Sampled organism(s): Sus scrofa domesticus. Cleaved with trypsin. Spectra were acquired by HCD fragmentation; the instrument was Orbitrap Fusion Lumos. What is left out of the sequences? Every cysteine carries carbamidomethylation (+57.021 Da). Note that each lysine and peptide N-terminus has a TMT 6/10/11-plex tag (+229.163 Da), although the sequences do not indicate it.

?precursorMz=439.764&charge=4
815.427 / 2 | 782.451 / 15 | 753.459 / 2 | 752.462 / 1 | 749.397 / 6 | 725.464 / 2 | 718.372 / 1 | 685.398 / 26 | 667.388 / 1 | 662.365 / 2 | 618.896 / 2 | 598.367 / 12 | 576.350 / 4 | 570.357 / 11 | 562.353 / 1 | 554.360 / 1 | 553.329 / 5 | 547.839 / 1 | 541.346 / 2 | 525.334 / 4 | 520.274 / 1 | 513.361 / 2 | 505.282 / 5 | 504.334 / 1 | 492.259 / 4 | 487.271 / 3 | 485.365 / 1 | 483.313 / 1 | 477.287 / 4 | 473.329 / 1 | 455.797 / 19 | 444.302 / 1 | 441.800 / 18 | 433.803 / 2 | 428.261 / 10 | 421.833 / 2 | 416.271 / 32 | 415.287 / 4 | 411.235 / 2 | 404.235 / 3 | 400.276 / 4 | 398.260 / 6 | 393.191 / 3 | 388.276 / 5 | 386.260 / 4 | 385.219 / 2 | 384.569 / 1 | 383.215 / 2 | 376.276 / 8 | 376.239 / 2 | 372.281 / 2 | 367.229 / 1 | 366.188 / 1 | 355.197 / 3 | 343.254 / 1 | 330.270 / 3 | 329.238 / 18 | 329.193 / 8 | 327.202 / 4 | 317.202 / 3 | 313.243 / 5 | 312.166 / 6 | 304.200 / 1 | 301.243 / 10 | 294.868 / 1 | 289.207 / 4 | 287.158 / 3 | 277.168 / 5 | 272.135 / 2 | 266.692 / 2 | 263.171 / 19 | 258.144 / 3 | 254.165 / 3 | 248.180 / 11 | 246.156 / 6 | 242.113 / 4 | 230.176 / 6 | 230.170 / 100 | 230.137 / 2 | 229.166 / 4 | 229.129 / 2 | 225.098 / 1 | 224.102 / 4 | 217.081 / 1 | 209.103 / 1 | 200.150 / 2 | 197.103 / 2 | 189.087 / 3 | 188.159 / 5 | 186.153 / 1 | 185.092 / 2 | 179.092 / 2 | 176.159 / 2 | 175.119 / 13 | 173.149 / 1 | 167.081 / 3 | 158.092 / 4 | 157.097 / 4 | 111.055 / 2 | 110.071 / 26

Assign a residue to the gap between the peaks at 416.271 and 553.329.
Here the gap is 137.058, a match for histidine (H) with its residue mass of 137.059.

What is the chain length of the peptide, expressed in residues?
12 residues long.

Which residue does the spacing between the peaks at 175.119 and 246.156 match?
Observed 71.037, residue mass 71.037, matched to alanine (A).

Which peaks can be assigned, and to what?
175.119 → y1
246.156 → y2
393.191 → y3
492.259 → y4
662.365 → y6
749.397 → y7
329.238 → b1
416.271 → b2
553.329 → b3
277.168 → b3^2+
455.797 → b4^2+
304.200 → b4^3+
547.839 → b6^2+
576.350 → b7^2+
384.569 → b7^3+
158.092 → y1-NH3
229.129 → y2-NH3
329.193 → y3-CH4SO
428.261 → y4-CH4SO
541.346 → y5-CH4SO
598.367 → y6-CH4SO
685.398 → y7-CH4SO
398.260 → b2-H2O
782.451 → b11-H2O^2+
301.243 → a1
388.276 → a2
525.334 → a3
224.102 → internal PSG-H2O
242.113 → internal PSG
258.144 → internal SGL
355.197 → internal PSGL
110.071 → immonium H
230.170 → tag ion

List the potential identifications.
VSHKPSGLVM(ox)AR 99%

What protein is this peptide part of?
Dual specificity mitogen-activated protein kinase kinase 1 (A0A8D1H8V1), residues 85 to 96 (shared; other genes: 12).

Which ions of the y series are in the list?
y1, y2, y3, y4, y6 and y7.